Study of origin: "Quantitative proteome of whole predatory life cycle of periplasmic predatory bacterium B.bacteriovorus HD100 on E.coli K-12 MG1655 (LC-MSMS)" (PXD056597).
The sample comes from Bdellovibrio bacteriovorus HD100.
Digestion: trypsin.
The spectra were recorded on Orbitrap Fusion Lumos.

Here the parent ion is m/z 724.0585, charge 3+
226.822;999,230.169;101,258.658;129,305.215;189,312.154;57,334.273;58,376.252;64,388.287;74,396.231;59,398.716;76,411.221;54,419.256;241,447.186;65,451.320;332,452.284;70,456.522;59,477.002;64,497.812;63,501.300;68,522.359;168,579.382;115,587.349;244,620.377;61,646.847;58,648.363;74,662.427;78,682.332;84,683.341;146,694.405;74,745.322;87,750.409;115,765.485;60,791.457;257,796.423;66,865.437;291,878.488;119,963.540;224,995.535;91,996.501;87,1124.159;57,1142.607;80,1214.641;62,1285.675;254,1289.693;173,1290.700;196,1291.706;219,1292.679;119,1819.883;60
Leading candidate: [TMTpro]-NPAYDLTNVSPDQK[TMTpro]
Est. probability: 0.99
Runners-up: nothing close
Modifications: a TMTpro tag on the N-terminus and a TMTpro tag on K14
Molecular formula: C83[13C]14H154N20[15N]4O31
Share of listed intensity explained: 34%
Cleavages seen: 9 of 13
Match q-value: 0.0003
Organism: Bdellovibrio bacteriovorus
Measured neutral mass: 2169.154 Da
Assigned peaks: 305.215 (tag ion), 396.231 (y4++), 419.256 (b1), 447.186 (internal-PAYD), 451.320 (y1), 579.382 (y2), 587.349 (b3), 694.405 (y3), 750.409 (b4), 791.457 (y4), 865.437 (b5), 878.488 (y5), 1292.679 (b9)